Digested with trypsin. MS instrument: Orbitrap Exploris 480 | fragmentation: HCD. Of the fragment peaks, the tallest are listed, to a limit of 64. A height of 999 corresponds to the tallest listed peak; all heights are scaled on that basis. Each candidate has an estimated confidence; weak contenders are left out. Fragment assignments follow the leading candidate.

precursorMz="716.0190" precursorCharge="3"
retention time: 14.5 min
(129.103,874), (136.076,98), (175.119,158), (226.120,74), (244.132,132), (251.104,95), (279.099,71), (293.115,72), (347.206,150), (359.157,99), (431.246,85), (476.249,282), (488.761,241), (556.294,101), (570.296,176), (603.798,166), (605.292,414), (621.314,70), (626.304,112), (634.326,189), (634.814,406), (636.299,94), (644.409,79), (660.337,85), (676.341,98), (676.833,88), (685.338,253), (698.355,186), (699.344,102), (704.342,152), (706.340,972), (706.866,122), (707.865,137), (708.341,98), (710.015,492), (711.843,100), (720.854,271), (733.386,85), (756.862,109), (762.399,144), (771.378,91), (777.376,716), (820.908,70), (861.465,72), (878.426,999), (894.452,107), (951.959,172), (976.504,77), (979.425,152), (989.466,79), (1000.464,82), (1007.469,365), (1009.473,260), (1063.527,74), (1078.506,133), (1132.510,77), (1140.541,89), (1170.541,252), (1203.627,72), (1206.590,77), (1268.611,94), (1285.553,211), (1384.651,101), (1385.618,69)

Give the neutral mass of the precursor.
2145.035 Da, where the mass equals 3 times (m/z − 1.00728).

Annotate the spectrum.
136.08 Y immonium | 175.12 y1 | 226.12 b2-H2O | 244.13 b2 | 251.10 DY-CO internal | 279.10 DY internal | 293.12 YE internal | 347.21 y3 | 359.16 b3 | 431.25 b7²⁺ | 476.25 y4 | 488.76 b8²⁺ | 570.30 b9²⁺ | 605.29 y5 | 626.30 b10-NH3²⁺ | 634.33 b5 | 634.81 b10²⁺ | 676.34 b11-H2O²⁺ | 676.83 b11-NH3²⁺ | 685.34 b11²⁺ | 706.34 y6 | 710.02 p-H2O³⁺ | 711.84 b12-H2O²⁺ | 720.85 b12²⁺ | 756.86 y13²⁺ | 771.38 b13²⁺ | 777.38 y7 | 820.91 y14²⁺ | 878.43 y8 | 894.45 y15²⁺ | 951.96 y16²⁺ | 976.50 b8 | 989.47 y9-H2O | 1000.46 y17-H2O²⁺ | 1007.47 y9 | 1009.47 y17²⁺ | 1170.54 y10 | 1268.61 b10 | 1285.55 y11

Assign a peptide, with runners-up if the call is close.
  KDDFKKVDYETATEETAR - high

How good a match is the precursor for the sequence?
The calculated m/z comes out at 716.0148, for an error of +5.9 ppm.

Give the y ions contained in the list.
y1, y3, y4, y5, y6, y7, y8, y9, y10, y11, y13, y14, y15, y16 and y17.

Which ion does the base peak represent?
The ion y8 accounts for m/z 878.426: the last 8 residues (TATEETAR), charge 1+.